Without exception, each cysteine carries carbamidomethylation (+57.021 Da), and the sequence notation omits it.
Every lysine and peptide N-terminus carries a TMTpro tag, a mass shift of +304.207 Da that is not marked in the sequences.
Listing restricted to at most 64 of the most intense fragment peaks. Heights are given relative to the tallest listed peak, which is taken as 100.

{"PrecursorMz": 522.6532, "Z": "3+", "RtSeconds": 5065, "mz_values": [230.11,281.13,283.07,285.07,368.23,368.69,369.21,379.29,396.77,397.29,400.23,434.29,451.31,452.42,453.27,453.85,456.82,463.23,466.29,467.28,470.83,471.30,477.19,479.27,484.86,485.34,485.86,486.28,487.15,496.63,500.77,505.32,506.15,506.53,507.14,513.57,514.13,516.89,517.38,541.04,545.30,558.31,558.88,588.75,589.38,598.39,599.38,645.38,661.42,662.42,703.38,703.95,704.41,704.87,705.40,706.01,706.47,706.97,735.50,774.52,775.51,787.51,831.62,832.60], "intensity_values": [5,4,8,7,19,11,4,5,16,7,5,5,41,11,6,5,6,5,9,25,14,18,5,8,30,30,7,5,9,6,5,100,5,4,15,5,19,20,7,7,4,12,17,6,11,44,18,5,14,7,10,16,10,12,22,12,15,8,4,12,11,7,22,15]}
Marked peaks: y1 +K = 451.31, y2 +F = 598.39, y3 +H = 735.50, y3^2+ = 368.23, y4^2+ +G = 396.77, b3 +GWL = 661.42, b4 +L = 774.52, b5 +G = 831.62, b6^2+ +H = 484.86, b7^2+ +F = 558.31, y1-NH3 = 434.29, precursor-H2O^3+ = 516.89, y1 M+1 = 452.42, y2 M+1 = 599.38, b3 M+1 = 662.42, b5 M+1 = 832.60
Best candidate: GWLLGHFK
Posterior probability: 99%
Error: +0.2 ppm; Matched intensity: 35%; Backbone bonds with an ion: 5 of 7; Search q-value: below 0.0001; From protein: Signal peptidase I (KY5_8039, A0A291QNC7); Species: Streptomyces formicae; Neutral mass: 1564.938 Da; Residues whose order the peaks leave open: G1-L3

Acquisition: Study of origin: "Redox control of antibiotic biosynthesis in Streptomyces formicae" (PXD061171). Sample origin: Streptomyces formicae. Conditions of this sample: material: whole-cell biomass; medium: SFM agar; time: 5 days growth. The sample was digested using trypsin. The peptide ions were fragmented by CID; the mass spectrometer was Orbitrap Eclipse. Fragment tolerance: 0.5 m/z.